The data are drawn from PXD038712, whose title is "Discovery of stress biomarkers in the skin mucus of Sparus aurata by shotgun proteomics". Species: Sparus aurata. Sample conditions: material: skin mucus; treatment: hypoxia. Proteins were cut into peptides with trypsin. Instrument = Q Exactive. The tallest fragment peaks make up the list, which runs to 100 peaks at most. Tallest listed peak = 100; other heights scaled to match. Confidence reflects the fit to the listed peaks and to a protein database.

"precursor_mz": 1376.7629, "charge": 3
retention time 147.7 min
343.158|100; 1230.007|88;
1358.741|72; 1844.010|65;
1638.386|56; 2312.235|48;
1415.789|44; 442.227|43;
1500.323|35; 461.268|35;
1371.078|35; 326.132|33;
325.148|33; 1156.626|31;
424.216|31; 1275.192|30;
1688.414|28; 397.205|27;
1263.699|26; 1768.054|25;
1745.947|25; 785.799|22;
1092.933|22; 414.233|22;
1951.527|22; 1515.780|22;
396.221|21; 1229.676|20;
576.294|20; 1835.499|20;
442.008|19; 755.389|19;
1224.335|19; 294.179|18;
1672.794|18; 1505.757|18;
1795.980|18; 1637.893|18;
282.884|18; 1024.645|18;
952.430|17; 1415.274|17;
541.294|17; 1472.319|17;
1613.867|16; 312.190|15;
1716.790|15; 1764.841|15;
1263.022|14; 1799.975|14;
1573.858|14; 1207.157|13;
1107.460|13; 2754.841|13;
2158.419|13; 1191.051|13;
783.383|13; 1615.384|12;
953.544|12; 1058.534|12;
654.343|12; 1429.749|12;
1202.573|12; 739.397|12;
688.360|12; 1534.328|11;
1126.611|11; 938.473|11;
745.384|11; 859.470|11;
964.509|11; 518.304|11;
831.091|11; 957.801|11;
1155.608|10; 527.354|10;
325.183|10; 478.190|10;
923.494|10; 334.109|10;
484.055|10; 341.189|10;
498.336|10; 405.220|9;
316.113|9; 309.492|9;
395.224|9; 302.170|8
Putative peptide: QVDVPTLTGAFGILPAHVPTLQVLRPGVVTVFNDDGSAVK (confidence 90%)
Molecular formula: C188H303N49O55
Calculated monoisotopic mass: 4127.2419 Da
Precursor mass error: +6.0 ppm
Matched intensity: 47%
Cleavages seen: 13 of 39
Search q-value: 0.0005
Neutral mass: 4127.267 Da
Identified fragments: 343.158 is b3+, 1358.741 is y26++, 1844.010 is y36++, 1638.386 is y32++ M+1, 2312.235 is y22+, 442.227 is b4+, 1500.323 is y29++, 461.268 is y5+, 1371.078 is parent-NH3+++, 326.132 is b3-NH3+, 325.148 is b3-H2O+, 1156.626 is y22++, 424.216 is b4-H2O+, 1688.414 is y33++, 414.233 is a4+, 576.294 is y6+, 1835.499 is y36-NH3++, 294.179 is int(PTL-H2O), 1637.893 is y32++, 952.430 is y9+, 1415.274 is y27++, 541.294 is int(PTLTGA), 312.190 is int(PTL), 1799.975 is b18-NH3+, 1573.858 is y30++, 859.470 is b17++, 964.509 is b10-H2O+, 405.220 is int(PAHV)